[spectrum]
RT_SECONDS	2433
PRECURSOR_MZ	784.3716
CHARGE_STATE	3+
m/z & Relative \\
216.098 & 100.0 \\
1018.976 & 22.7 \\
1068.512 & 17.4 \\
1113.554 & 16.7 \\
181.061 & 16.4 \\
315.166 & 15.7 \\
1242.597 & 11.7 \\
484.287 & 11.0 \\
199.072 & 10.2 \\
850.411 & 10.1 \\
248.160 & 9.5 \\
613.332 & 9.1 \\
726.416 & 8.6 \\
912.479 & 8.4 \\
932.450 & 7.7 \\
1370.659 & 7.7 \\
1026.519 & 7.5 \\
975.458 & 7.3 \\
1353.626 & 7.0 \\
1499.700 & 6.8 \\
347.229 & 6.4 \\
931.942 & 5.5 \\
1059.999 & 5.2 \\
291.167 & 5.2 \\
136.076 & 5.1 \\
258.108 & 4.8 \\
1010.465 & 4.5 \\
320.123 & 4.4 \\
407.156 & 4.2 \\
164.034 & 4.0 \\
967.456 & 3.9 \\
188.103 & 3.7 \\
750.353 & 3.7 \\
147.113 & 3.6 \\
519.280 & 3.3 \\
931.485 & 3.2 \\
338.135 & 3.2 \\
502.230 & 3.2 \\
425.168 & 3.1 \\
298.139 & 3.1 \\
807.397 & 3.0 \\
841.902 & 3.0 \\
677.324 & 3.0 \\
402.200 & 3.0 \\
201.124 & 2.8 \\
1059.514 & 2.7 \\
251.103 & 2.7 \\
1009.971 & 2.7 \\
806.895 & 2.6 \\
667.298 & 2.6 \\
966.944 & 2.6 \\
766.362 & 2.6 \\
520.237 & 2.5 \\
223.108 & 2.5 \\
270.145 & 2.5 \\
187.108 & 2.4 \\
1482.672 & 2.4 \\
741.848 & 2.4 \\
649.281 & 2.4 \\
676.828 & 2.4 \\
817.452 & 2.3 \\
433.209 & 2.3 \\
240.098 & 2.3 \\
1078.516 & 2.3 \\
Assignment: SQVSSYSLEQESNGEIEHVTK
Est. probability: 99%
PTMs: none; Elemental formula: C98H155N27O40; Bond coverage: 18 of 20; Source protein: Condensin-2 complex subunit D3 (NCAPD3, P42695); Order not fixed by the main ion series: S1-Q2, G14-E15
Ions assigned: 147.113 [y1+], 248.160 [y2+], 347.229 [y3+], 484.287 [y4+], 613.332 [y5+], 726.416 [y6+], 912.479 [y8+], 1026.519 [y9+], 1113.554 [y10+], 1242.597 [y11+], 1370.659 [y12+], 1499.700 [y13+], 750.353 [y13++], 806.895 [y14++], 850.411 [y15++], 931.942 [y16++], 975.458 [y17++], 1018.976 [y18++], 1068.512 [y19++], 216.098 [b2+], 315.166 [b3+], 402.200 [b4+], 1353.626 [y12-NH3+], 676.828 [y12-H2O++], 677.324 [y12-NH3++], 1482.672 [y13-NH3+], 841.902 [y15-NH3++], 966.944 [y17-NH3++], 1009.971 [y18-H2O++], 1010.465 [y18-NH3++], 1059.999 [y19-NH3++], 199.072 [b2-NH3+], 298.139 [b3-NH3+], 188.103 [a2+], 187.108 [int(VS)], 201.124 [int(SL)], 223.108 [int(SY-CO)], 240.098 [int(EQ-H2O)], 251.103 [int(SY)], 258.108 [int(EQ)], 320.123 [int(SSY-H2O)], 338.135 [int(SSY)], 425.168 [int(SSYS)], 136.076 [immonium Y], 807.397 [y14++ isotope], 932.450 [y16++ isotope]

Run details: The sample was prepared from Homo sapiens. Fragmentation by HCD.